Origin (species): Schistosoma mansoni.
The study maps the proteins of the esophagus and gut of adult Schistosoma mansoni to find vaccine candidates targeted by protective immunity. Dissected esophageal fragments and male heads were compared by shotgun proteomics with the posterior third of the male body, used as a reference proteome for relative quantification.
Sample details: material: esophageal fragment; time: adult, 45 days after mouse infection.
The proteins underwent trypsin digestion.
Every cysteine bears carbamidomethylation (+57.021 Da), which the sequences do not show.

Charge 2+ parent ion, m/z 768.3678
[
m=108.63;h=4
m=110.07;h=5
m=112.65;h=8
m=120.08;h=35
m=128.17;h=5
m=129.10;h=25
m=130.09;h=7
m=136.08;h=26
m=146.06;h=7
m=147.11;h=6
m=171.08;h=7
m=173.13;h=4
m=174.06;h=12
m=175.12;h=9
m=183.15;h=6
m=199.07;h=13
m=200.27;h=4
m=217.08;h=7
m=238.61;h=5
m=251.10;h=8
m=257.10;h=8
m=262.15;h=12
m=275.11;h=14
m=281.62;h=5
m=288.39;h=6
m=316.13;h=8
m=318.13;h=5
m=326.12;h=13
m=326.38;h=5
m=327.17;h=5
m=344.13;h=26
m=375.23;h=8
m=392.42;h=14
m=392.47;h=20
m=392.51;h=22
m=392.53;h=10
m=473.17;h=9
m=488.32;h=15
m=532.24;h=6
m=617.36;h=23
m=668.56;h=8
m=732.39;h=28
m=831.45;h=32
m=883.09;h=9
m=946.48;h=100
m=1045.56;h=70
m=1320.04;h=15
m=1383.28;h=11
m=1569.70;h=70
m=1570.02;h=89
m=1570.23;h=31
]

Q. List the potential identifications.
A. [Acetyl]-MTSEVDVDELISR
ID confidence: very high, 99%
Alternatives: none

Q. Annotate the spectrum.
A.
a(1)+: 146.06
b(1)+: 174.06
y(1)+: 175.12
SE-H2O internal: 199.07
SE internal: 217.08
b(2)-H2O+: 257.10
y(2)+: 262.15
b(2)+: 275.11
TSE internal: 318.13
b(3)-H2O+: 344.13
y(3)+: 375.23
b(4)-H2O+: 473.17
y(4)+: 488.32
y(5)+: 617.36
y(6)+: 732.39
y(7)+: 831.45
y(8)+: 946.48
y(9)+: 1045.56

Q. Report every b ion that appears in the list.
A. b1 and b2.